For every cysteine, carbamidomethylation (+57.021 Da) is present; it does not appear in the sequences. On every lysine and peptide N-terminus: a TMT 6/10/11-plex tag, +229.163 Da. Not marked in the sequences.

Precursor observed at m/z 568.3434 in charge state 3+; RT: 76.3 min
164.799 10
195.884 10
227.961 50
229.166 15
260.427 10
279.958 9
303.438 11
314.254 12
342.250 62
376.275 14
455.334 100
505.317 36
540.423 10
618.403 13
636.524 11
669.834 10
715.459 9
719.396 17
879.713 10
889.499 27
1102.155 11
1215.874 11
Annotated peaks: 376.28 [y1] | 505.32 [y2] | 618.40 [y3] | 715.46 [y4] | 719.40 [b5] | 889.50 [b7]
Plausible peptides: {"AMLSSIGVPLEK": "99%"}
Monoisotopic mass: 1702.0105 Da; Precursor mass error: -1.2 ppm; Bond coverage: 6 of 11; Taxon: Drosophila melanogaster; Observed mass: 1702.008 Da

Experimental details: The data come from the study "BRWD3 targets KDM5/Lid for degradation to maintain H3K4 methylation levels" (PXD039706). The analysed material came from Drosophila melanogaster. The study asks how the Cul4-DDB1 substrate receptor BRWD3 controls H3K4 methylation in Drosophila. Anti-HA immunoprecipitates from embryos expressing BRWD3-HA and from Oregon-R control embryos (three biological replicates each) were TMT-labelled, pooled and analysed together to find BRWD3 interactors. Experimental condition: material: embryos; time: 18-24 h after egg laying; extract: anti-HA immunoprecipitation; mixed conditions: BRWD3-HA IP and Oregon-R control IP, 3 replicates each. enzyme=trypsin. Setup: Orbitrap Fusion, HCD.